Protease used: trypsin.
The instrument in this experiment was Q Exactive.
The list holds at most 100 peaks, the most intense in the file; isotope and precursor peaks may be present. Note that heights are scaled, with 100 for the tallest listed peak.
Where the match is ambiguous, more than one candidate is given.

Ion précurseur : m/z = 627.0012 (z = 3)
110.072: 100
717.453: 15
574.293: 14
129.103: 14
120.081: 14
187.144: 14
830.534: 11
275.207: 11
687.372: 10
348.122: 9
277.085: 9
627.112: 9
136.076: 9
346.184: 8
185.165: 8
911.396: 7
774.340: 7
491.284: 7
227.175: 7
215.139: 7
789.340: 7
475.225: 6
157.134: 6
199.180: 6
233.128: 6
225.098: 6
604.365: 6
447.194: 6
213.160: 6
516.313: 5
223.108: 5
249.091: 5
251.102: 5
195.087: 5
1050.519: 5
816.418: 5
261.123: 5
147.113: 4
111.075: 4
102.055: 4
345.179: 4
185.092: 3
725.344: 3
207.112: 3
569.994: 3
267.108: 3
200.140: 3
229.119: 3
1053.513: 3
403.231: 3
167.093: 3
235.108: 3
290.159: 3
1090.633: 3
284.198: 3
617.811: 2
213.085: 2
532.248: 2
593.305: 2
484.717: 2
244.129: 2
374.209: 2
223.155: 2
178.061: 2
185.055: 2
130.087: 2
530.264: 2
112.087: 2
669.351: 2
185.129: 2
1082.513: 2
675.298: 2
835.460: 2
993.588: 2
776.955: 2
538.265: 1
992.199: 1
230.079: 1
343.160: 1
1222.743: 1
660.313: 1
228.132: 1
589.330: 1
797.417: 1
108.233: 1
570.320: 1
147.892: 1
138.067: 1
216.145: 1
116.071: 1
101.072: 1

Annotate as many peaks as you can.
147.113: y1
275.207: y2
491.284: y4
604.365: y5
717.453: y6
830.534: y7
993.588: y8
1090.633: y9
277.085: b2
348.122: b3
447.194: b4
675.298: b6
789.340: b7
129.103: y1-18
130.087: y1-17
213.085: b2-64
725.344: b7-64
249.091: a2
284.198: internal-AVL
343.160: internal-LDN
345.179: internal-TDK
374.209: internal-PYI
102.055: Imm-E
136.076: Imm-Y

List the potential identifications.
M(+15.99)EAVLDNPYILITDKK
Assignment confidence: almost certain, 99%

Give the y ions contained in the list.
y1, y2, y4, y5, y6, y7, y8 and y9.

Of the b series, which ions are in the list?
b2, b3, b4, b6 and b7.